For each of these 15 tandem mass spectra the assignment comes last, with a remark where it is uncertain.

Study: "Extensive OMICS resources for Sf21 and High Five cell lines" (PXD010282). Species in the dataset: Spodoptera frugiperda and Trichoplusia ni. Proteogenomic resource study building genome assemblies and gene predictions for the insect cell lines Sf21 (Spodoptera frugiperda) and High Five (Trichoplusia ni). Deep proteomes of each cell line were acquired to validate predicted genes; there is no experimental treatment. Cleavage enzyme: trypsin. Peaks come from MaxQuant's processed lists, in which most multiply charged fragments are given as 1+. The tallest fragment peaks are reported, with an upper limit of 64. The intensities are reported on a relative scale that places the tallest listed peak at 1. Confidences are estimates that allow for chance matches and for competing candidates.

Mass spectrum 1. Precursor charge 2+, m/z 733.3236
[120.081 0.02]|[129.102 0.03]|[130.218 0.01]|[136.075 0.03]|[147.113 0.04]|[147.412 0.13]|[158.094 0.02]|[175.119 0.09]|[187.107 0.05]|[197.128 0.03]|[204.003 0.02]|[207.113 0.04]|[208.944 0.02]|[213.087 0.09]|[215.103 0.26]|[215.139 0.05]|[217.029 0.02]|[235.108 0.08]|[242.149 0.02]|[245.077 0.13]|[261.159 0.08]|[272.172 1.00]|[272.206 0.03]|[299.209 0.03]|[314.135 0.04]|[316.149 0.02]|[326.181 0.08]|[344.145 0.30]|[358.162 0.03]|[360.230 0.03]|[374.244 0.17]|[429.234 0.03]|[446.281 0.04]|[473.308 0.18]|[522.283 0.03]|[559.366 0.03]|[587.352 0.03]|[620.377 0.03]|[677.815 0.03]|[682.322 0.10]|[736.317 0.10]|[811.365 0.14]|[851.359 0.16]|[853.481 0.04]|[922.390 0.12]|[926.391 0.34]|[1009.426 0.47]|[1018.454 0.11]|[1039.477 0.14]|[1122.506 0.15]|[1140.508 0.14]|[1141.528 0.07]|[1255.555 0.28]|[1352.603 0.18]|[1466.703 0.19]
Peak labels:
y2	272.172
y9	1009.426
b3	344.145
b2	215.103
y7	851.359
y10	1122.506
internal-DE	245.077
y8	922.390
y1	175.119
internal-DP	213.087
a2	187.107
internal-DEI	358.162
a3	316.149
y1-17	158.094
F immonium	120.081
Best match: VDEISADFDSDPR
Match confidence: 99%
Theoretical neutral mass: 1464.6369 Da

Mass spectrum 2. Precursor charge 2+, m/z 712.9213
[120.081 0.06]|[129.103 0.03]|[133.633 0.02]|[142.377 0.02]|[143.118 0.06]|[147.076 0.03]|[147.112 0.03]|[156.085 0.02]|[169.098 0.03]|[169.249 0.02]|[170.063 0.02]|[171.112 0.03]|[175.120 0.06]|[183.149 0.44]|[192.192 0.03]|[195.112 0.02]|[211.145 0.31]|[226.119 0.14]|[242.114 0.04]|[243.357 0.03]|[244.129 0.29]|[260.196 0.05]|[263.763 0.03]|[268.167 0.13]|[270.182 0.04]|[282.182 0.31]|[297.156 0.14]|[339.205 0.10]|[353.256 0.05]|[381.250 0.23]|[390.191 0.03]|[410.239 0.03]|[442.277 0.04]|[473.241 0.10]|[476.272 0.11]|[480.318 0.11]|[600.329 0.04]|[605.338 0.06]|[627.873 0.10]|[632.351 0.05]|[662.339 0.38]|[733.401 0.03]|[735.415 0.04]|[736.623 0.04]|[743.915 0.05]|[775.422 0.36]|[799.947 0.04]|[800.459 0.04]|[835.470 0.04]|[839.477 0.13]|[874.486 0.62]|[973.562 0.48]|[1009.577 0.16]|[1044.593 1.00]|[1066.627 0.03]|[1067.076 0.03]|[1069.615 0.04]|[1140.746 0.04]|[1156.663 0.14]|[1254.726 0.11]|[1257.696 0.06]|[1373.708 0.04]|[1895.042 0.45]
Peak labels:
y8	874.486
y9	973.562
y6	662.339
y7	775.422
internal-AIP	282.182
internal-AIPV	381.250
y12	1254.726
y12^2	627.873
a2	143.118
b2	171.112
y1	147.112
y1-18	129.103
Best match: VAAIPVVIPESTTK
Match confidence: 80%
Close rivals: VAAPIVVIPESTTK 10%
The peaks leave doubt about the order of one residue pair.

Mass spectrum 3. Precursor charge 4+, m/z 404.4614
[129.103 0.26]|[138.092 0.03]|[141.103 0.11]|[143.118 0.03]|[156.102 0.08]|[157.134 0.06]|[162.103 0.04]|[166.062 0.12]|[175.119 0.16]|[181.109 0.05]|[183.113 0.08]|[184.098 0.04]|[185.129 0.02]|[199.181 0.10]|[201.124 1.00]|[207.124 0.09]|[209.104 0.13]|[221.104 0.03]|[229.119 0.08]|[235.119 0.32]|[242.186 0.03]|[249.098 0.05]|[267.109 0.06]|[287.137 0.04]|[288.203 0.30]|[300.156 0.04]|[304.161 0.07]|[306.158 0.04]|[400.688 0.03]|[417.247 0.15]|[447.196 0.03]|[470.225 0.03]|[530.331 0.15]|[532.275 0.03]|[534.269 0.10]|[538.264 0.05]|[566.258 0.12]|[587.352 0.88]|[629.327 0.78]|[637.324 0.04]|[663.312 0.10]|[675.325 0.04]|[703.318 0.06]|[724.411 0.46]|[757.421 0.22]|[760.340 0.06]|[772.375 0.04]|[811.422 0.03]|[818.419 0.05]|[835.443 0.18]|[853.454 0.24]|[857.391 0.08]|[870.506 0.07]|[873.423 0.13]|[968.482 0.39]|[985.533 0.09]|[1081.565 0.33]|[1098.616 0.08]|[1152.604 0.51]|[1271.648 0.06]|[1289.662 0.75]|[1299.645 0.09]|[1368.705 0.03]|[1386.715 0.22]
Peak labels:
a2	201.124
y5	587.352
y11	1289.662
y10	1152.604
y6	724.411
y8	968.482
y9	1081.565
internal-PH	235.119
y7	853.454
y12	1386.715
y7-18	835.443
y1	175.119
y3	417.247
y4	530.331
internal-HA	209.104
internal-PHALDE	663.312
b5	534.269
internal-PH-28	207.124
b2	229.119
y2	304.161
internal-EH	267.109
y11-18	1271.648
internal-AL-28	157.134
internal-EH-18	249.098
internal-HA-28	181.109
internal-PHA	306.158
y2-17	287.137
internal-ALD	300.156
y12-18	1368.705
internal-AL	185.129
Best match: DLPHALDEHGLIER
Match confidence: 99%
Theoretical neutral mass: 1613.8162 Da

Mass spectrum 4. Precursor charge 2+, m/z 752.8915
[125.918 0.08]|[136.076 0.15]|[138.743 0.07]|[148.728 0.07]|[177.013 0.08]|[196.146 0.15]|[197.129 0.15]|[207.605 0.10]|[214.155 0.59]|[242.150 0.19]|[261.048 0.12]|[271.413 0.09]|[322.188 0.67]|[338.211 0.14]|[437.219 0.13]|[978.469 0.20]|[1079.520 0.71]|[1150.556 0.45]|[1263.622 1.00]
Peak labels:
y11	1263.622
y9	1079.520
y2	322.188
a2	214.155
y10	1150.556
y8	978.469
b2	242.150
b3-17	338.211
y3	437.219
Best match: QILATAQNLDDFR
Match confidence: 99%
Theoretical neutral mass: 1503.7682 Da

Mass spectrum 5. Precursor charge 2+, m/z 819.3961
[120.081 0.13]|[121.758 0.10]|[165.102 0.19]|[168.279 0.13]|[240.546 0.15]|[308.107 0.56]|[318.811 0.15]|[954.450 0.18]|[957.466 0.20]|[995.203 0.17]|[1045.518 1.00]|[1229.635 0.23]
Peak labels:
y9	1045.518
b2	308.107
y11	1229.635
y8-17	957.466
F immonium	120.081
Best match: FC[Carbamidomethyl]TAIAQNDEDILK
Match confidence: 60%

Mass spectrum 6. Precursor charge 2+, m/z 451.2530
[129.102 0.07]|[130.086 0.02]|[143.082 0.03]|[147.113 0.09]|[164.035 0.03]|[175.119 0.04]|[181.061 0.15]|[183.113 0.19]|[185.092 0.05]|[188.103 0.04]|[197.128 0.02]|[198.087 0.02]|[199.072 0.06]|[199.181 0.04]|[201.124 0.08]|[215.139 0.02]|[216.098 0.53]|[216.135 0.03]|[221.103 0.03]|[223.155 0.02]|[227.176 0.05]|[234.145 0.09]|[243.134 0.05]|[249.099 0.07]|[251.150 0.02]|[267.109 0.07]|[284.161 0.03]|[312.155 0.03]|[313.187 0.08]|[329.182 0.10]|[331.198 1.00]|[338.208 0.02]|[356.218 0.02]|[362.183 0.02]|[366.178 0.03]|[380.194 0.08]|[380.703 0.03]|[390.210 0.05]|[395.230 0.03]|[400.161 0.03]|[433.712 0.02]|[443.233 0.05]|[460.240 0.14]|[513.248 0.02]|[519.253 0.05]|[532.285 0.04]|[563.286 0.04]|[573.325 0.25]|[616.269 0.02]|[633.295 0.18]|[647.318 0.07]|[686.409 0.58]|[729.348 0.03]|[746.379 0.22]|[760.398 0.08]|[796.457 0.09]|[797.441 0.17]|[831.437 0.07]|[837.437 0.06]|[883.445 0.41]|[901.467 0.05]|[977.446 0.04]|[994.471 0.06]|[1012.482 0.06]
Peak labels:
y3	331.198
y6	686.409
b2	216.098
y5	573.325
y7-17	797.441
y4	460.240
b3	329.182
y2	234.145
y7-18	796.457
y1	147.113
y3-18	313.187
y1-18	129.102
b2-17	199.072
internal-PS	185.092
internal-LE	243.134
internal-LL	227.176
internal-LL-28	199.181
a2	188.103
y2-18	216.135
b3-17	312.155
y1-17	130.086
internal-LLE	356.218
internal-LE-28	215.139
b2-18	198.087
internal-LLE-18	338.208
Best match: SQLLEPSK
Match confidence: 99%
Theoretical neutral mass: 900.4916 Da

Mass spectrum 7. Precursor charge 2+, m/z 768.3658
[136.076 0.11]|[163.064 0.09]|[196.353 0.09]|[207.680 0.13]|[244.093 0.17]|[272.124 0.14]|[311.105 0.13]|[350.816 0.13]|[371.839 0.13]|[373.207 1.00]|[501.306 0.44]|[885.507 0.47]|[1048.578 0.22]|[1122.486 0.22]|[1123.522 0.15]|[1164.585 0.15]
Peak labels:
y3	373.207
y8	885.507
y4	501.306
y9	1048.578
b3	244.093
internal-GDV	272.124
Y immonium	136.076
Best match: GGEEDYGDVLKPEK
Match confidence: 90%
Theoretical neutral mass: 1534.7151 Da

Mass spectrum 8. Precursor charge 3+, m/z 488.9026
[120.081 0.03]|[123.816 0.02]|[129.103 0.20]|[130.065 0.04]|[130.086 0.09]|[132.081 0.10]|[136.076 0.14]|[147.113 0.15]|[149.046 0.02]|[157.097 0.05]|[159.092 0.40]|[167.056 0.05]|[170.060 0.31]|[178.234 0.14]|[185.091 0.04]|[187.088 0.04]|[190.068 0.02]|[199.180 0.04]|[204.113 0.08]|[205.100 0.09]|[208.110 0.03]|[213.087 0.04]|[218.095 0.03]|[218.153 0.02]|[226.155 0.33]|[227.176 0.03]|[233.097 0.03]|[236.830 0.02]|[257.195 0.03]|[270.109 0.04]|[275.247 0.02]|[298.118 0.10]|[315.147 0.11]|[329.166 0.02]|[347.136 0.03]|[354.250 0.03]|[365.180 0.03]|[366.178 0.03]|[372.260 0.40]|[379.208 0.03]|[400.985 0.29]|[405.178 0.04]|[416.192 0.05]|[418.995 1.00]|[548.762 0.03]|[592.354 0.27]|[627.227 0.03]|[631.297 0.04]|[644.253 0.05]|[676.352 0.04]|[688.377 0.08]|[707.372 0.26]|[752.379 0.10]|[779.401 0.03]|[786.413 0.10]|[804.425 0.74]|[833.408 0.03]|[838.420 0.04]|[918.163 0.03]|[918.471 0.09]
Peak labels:
y7	804.425
y3	372.260
W immonium	159.092
internal-PK	226.155
y6	707.372
y1-18	129.103
y1	147.113
Y immonium	136.076
b2	315.147
y7-18	786.413
b2-17	298.118
y8	918.471
internal-TM-28	205.100
y1-17	130.086
b5-17	644.253
b3	416.192
internal-PD	213.087
internal-PDG	270.109
y11-17^2	631.297
internal-PD-28	185.091
y3-18	354.250
internal-TM	233.097
y2-18	257.195
internal-TMN	347.136
Best match: WQTMNPDGYPKK
Match confidence: 99%
Theoretical neutral mass: 1463.6867 Da

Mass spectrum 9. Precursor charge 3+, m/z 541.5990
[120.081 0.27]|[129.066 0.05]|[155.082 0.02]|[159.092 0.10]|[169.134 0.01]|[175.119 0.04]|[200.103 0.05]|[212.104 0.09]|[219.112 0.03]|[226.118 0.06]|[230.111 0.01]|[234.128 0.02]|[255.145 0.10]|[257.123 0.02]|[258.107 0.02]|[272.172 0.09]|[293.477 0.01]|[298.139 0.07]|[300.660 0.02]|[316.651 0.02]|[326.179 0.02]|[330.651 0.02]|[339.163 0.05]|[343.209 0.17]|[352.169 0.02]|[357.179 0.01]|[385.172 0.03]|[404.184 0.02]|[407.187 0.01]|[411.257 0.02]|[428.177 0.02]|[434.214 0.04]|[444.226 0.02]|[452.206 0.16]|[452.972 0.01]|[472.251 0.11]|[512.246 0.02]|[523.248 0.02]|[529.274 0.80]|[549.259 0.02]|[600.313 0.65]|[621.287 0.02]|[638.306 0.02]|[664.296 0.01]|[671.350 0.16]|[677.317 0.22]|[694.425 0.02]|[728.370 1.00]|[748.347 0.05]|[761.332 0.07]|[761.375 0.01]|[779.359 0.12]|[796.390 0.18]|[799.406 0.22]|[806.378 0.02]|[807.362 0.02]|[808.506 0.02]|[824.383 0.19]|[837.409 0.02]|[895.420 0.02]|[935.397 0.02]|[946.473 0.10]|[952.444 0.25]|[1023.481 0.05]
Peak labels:
y8	728.370
y5	529.274
y6	600.313
F immonium	120.081
b9	952.444
b6	677.317
y9	799.406
b7	824.383
a7	796.390
y3	343.209
b4	452.206
y7	671.350
y4	472.251
y10	946.473
y2-17	255.145
W immonium	159.092
y2	272.172
internal-EAP	298.139
internal-PQ	226.118
b6^2	339.163
internal-AG	129.066
b10	1023.481
internal-AGA	200.103
y1	175.119
internal-HAPQ	434.214
internal-FA	219.112
b10^2	512.246
b8	895.420
y6^2	300.660
b7-17	807.362
b7-18	806.378
internal-AGE	258.107
b7-17^2	404.184
y3-17	326.179
b6-17^2	330.651
internal-GAAG	257.123
internal-APQF	444.226
b5	549.259
Best match: WGHAPQFAGAAGEAPR
Match confidence: 99%
Theoretical neutral mass: 1621.7750 Da

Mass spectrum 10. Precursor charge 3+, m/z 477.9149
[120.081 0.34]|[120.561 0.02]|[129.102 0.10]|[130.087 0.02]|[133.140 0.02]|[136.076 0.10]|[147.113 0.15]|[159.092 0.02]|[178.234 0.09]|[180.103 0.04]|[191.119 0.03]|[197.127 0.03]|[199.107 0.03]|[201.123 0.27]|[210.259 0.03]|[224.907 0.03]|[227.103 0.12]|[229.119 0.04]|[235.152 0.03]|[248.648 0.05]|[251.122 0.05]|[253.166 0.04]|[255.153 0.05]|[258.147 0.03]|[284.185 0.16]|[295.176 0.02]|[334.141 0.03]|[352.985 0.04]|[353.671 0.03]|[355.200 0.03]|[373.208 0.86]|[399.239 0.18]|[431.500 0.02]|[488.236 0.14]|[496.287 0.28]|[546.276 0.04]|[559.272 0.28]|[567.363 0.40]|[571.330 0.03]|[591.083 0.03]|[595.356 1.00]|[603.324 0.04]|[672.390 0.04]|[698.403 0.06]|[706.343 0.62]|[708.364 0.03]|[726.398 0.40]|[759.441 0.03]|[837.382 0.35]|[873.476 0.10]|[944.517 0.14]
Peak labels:
b5	595.356
y3	373.208
y6	706.343
a5	567.363
b6	726.398
y7	837.382
F immonium	120.081
y5	559.272
b4	496.287
b3	399.239
y1	147.113
y4	488.236
internal-EP	227.103
y1-18	129.102
b7	873.476
a6	698.403
b4^2	248.648
b2-17	253.166
internal-PVMFA	546.276
internal-EP-28	199.107
y3-18	355.200
y6^2	353.671
internal-PV	197.127
b3-18^2	191.119
y2-18	258.147
internal-FAD	334.141
y1-17	130.087
Best match: LREPVMFADPEK
Match confidence: 99%
Theoretical neutral mass: 1430.7228 Da

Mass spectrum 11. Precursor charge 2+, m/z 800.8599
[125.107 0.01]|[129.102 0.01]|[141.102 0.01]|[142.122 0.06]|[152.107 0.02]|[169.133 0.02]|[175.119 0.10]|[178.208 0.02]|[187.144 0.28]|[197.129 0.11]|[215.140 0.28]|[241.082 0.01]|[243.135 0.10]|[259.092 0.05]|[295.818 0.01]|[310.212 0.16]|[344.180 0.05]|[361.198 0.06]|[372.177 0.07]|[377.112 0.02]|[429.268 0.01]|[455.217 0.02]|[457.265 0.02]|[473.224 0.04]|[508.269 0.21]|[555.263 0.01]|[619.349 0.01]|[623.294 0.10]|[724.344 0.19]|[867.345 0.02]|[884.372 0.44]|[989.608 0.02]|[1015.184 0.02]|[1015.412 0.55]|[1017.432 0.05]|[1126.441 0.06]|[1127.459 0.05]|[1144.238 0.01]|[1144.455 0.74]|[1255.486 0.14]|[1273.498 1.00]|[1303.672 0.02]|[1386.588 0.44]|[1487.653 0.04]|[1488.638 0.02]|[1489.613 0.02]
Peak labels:
y9	1273.498
y8	1144.455
y7	1015.412
y6	884.372
y10	1386.588
b2	215.140
a2	187.144
y3	508.269
y5	724.344
b3-18	310.212
y9-18	1255.486
b2-18	197.129
internal-IE	243.135
y1	175.119
y4	623.294
internal-IEE	372.177
y2	361.198
y8-18	1126.441
internal-TIE	344.180
internal-EE	259.092
internal-TIEE	473.224
b4	457.265
y6-17	867.345
internal-C[Carbamidomethyl]TD	377.112
a4	429.268
internal-EE-18	241.082
Best match: LTIEEMC[Carbamidomethyl]TDFWR
Match confidence: 99%
Theoretical neutral mass: 1599.7062 Da

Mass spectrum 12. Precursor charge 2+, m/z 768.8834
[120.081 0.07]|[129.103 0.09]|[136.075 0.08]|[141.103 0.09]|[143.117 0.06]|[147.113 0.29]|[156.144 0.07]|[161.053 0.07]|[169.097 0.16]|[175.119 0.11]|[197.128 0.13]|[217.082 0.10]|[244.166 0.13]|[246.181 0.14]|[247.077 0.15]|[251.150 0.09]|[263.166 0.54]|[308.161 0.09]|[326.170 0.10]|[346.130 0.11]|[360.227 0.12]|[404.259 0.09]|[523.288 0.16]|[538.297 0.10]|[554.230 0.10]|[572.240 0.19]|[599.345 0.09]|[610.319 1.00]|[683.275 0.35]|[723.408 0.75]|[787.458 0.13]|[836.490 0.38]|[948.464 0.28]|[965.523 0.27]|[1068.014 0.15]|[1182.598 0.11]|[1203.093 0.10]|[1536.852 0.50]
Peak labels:
y5	610.319
y6	723.408
y7	836.490
b6-18	683.275
y1	147.113
y8	965.523
b5	572.240
y4	523.288
internal-MD	247.077
y2	246.181
a2	197.128
y3	360.227
b5-18	554.230
internal-DT	217.082
y1-18	129.103
Y immonium	136.075
Best match: [Gln->pyro-Glu]-QIMDTEILSYNVK
Match confidence: 99%
Theoretical neutral mass: 1535.7541 Da

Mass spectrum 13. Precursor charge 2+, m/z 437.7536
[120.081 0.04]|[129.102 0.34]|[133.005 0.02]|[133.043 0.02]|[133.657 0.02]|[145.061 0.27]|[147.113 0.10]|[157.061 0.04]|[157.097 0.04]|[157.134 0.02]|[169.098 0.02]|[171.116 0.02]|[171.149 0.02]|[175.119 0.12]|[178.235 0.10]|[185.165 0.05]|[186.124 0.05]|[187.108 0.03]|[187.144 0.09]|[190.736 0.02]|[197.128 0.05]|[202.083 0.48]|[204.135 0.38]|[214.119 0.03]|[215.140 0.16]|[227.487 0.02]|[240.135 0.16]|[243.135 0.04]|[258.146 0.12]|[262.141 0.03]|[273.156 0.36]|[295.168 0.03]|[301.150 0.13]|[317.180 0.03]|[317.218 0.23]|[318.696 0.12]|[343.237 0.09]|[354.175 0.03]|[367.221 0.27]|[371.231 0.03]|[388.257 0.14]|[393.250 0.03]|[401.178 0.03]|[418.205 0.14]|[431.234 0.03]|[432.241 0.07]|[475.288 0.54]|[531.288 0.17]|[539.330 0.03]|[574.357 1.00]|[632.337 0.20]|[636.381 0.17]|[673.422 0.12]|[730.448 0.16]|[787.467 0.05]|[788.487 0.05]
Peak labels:
y6	574.357
y5	475.288
b3	202.083
y2	204.135
a4	273.156
y1-18	129.102
b2	145.061
y3	317.218
internal-VSA-18	240.135
y8	730.448
y4	388.257
b4	301.150
internal-VSA	258.146
y7	673.422
y1	147.113
y9	787.467
y2-18	186.124
internal-GV	157.097
y2-17	187.108
y4-17	371.231
internal-GGV	214.119
Best match: SGGVVSAIGK
Match confidence: 99%
Theoretical neutral mass: 873.4920 Da

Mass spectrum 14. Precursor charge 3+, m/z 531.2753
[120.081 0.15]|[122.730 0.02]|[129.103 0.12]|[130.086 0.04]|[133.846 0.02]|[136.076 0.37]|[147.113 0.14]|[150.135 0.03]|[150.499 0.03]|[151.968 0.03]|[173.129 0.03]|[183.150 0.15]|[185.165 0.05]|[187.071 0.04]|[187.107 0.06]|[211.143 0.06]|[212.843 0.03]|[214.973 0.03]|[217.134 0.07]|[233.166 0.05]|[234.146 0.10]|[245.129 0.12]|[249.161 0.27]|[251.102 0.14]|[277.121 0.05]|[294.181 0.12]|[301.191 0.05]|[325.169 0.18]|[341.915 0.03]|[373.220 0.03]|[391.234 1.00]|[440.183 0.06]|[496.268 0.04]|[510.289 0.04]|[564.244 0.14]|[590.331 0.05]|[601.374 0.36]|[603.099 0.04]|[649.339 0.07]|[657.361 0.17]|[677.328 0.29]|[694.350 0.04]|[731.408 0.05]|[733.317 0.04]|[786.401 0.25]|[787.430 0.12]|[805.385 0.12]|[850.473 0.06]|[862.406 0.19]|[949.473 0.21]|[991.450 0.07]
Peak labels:
y3	391.234
Y immonium	136.076
y5	601.374
b5	677.328
b7	862.406
y11^2	657.361
F immonium	120.081
internal-PI-28	183.150
b4	564.244
a2	251.102
y1	147.113
y2	294.181
internal-PF	245.129
y7	787.430
b6	805.385
y1-18	129.103
internal-PF-28	217.134
b8	991.450
internal-PI	211.143
y5^2	301.191
internal-GE	187.071
y1-17	130.086
Best match: DYRELQGEPIPFK
Match confidence: 99%
Theoretical neutral mass: 1590.8042 Da

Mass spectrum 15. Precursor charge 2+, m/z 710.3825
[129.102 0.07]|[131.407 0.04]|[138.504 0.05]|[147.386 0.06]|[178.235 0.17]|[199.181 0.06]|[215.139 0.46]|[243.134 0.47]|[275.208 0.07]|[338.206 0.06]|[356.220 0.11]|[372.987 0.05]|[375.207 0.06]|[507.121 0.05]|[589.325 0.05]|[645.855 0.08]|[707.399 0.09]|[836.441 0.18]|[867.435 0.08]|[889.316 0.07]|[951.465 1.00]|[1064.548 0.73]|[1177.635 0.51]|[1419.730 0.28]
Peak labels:
y8	951.465
y9	1064.548
y10	1177.635
b2	243.134
a2	215.139
y7	836.441
b3	356.220
y6	707.399
y11^2	645.855
y1-18	129.102
y2	275.208
b3-18	338.206
y10^2	589.325
Best match: ELLIDETTTEKK
Match confidence: 99%
Theoretical neutral mass: 1418.7504 Da